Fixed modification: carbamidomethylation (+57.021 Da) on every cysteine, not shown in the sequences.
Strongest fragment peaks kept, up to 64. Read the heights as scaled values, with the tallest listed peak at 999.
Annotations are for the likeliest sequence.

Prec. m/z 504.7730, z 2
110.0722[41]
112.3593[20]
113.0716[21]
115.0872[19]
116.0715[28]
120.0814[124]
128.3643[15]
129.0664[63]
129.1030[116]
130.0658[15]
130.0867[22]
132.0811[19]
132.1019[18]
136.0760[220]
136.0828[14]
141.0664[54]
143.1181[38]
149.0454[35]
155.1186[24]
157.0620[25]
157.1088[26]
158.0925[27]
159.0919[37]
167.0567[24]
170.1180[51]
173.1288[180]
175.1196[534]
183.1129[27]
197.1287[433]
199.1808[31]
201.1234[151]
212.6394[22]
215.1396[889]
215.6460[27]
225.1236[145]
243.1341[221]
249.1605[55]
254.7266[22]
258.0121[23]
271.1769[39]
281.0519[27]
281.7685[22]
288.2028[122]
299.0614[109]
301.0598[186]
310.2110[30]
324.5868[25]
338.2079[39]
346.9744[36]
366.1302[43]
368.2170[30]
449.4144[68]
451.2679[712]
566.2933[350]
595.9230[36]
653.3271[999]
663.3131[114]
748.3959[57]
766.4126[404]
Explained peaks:
y(1) 175.1196
y(2) 288.2028
y(3) 451.2679
y(4) 566.2933
y(5) 653.3271
y(6) 766.4126
b(2) 243.1341
y(1)-H2O 157.1088
y(1)-NH3 158.0925
y(2)-NH3 271.1769
y(6)-H2O 748.3959
b(2)-H2O 225.1236
b(3)-H2O 338.2079
a(2) 215.1396
int LS-CO 173.1288
int LS-H2O 183.1129
int LS 201.1234
int SDY 366.1302
Imm-Y 136.0760
Putative peptide: ELLSDYIR (0.99)
Elemental formula: C45H73N11O15
Calculated monoisotopic mass: 1007.5288 Da
Precursor error: +2.7 ppm
Intensity explained: 71%
Bond coverage: 6 of 7

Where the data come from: The origin of the sample is Homo sapiens. Fragmentation: HCD.